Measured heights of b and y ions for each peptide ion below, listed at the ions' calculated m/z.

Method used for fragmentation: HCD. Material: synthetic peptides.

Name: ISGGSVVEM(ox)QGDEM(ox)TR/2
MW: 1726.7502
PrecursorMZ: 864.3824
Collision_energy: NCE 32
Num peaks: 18
175.1190 20 y1
201.1234 24 b2
276.1666 14 y2
315.1663 7 b4
402.1983 11 b5
423.2020 14 y3
501.2667 29 b6
552.2446 33 y4
600.3351 4 b7
614.2526 5 y10^2
667.2715 14 y5
724.2930 80 y6
852.3516 52 y7
999.3870 60 y8
1128.4296 100 y9
1227.4980 80 y10
1326.5664 15 y11
1527.6414 5 y14

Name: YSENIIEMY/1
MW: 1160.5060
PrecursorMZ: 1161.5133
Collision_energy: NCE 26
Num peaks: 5
494.1881 43 b4
607.2722 100 b5
720.3563 57 b6
849.3989 63 b7
980.4393 58 b8

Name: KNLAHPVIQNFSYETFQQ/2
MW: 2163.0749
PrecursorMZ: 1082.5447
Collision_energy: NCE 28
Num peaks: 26
147.0764 18 y1
243.1452 2 b2
275.1350 46 y2
356.2292 4 b3
422.2034 28 y3
427.2664 12 b4
523.2511 17 y4
564.3253 100 b5
631.8538 9 b11^2
652.2937 9 y5
661.3780 8 b6
675.3699 4 b12^2
756.9016 10 b13^2
760.4464 28 b7
815.3570 7 y6
821.4229 25 b14^2
871.9467 30 b15^2
873.5305 29 b8
902.3890 4 y7
945.4809 32 b16^2
1009.5101 64 b17^2
1115.6320 9 b10
1262.7004 14 b11
1349.7324 5 b12
1512.7958 5 b13
1641.8384 4 b14

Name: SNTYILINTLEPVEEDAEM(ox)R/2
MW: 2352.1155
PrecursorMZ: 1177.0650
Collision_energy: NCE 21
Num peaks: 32
175.1190 4 y1
303.1299 1 b3
322.1544 3 y2
451.1969 4 y3
466.1932 10 b4
522.2341 4 y4
579.2773 21 b5
637.2610 5 y5
692.3614 27 b6
766.3036 6 y6
805.4454 27 b7
831.3880 1 y14^2
887.9300 1 y15^2
895.3462 9 y7
919.4883 8 b8
944.4720 2 y16^2
1020.5360 15 b9
1026.0037 2 y17^2
1076.5276 1 y18^2
1091.4674 100 y9
1133.6201 13 b10
1220.5100 47 y10
1262.6627 30 b11
1333.5940 16 y11
1434.6417 16 y12
1458.7838 3 b13
1548.6846 40 y13
1587.8264 2 b14
1661.7687 13 y14
1716.8690 1 b15
1774.8528 12 y15
1887.9368 1 y16

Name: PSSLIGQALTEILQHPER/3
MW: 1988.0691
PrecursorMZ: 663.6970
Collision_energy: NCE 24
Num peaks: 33
175.1190 4 y1
185.0921 19 b2
269.6403 5 y4^2
272.1241 10 b3
333.6695 2 y5^2
385.2082 28 b4
390.2116 4 y6^2
401.2143 26 y3
446.7536 3 y7^2
498.2922 28 b5
511.2749 2 y8^2
538.2732 22 y4
555.3137 2 b6
561.7988 6 y9^2
618.3408 7 y10^2
653.8593 13 y11^2
666.3318 19 y5
683.3723 5 b7
717.8886 11 y12^2
746.3994 100 y13^2
754.4094 6 b8
779.4158 13 y6
794.9383 6 b15^2
802.9414 52 y14^2
859.4834 15 y15^2
892.4999 6 y7
902.9995 49 y16^2
946.5154 33 y17^2
1021.5425 4 y8
1097.5837 6 b11
1122.5902 8 y9
1210.6677 4 b12
1235.6743 3 y10

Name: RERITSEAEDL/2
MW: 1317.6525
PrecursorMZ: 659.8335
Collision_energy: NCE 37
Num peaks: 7
132.1019 13 y1
247.1288 13 y2
286.1510 9 b2
436.7329 39 b7^2
472.2514 7 b8^2
536.7727 36 b9^2
594.2862 100 b10^2

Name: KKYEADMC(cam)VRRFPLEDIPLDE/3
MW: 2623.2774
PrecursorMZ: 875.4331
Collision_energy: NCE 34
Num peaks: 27
129.1022 100 b2^2
148.0604 22 y1
257.1972 20 b2
263.0874 34 y2
376.1714 5 y3
420.2605 4 b3
473.2242 46 y4
549.3031 3 b4
586.3083 7 y5
620.3402 1 b5
641.3076 1 b10^2
719.3581 2 b11^2
735.3672 7 b6
792.8923 2 b12^2
945.4661 20 y15^2
962.4821 4 b15^2
1002.9795 6 y16^2
1019.9955 75 b16^2
1038.4980 10 y17^2
1040.5146 4 y9
1076.5375 9 b17^2
1103.0194 13 y18^2
1125.0640 2 b18^2
1181.6060 4 b19^2
1184.5510 46 y19^2
1239.1194 4 b20^2
1248.5985 15 y20^2